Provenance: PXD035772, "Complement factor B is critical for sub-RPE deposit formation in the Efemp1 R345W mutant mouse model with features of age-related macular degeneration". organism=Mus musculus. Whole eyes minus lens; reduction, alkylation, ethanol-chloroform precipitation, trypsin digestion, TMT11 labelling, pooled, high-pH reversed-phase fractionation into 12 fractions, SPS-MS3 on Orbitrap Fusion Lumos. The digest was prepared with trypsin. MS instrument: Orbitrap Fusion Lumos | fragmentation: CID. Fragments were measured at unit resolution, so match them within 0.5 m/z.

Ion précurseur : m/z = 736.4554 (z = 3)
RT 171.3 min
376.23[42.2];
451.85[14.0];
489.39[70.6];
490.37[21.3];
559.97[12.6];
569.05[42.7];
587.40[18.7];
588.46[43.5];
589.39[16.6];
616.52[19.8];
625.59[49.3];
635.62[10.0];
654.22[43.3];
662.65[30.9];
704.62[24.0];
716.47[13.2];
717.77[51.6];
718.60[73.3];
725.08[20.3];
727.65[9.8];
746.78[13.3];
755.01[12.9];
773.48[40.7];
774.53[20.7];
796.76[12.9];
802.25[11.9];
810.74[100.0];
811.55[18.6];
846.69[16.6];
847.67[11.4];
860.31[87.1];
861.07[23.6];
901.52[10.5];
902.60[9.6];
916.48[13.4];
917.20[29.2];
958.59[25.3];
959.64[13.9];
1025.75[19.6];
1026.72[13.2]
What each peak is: 810.74 -> b11²⁺ or y13²⁺; 860.31 -> b12²⁺; 489.39 -> y2; 717.77 -> b9²⁺; 625.59 -> b7²⁺; 588.46 -> y3; 654.22 -> b8²⁺; 569.05 -> b6²⁺; 376.23 -> y1; 773.48 -> y5; 958.59 -> y7; 490.37 -> y2 isotope; 774.53 -> y5 isotope; 616.52 -> b7-H2O²⁺; 587.40 -> b1; 589.39 -> y3 isotope; 959.64 -> y7 isotope; 916.48 -> b13²⁺; 716.47 -> y4; 901.52 -> y6
Best match: (tmt)-K(tmt)PFAFSLGQGQVIK(tmt) 0.99
PTMs: a TMT 6/10/11-plex tag on the N-terminus, a TMT 6/10/11-plex tag on K1 and a TMT 6/10/11-plex tag on K14
Chemical formula: C96[13C]12H174N21[15N]3O24
Precursor error: -0.1 ppm
Matched intensity: 66%
Organism: Mus musculus
Stretches of unproven order: P2-S6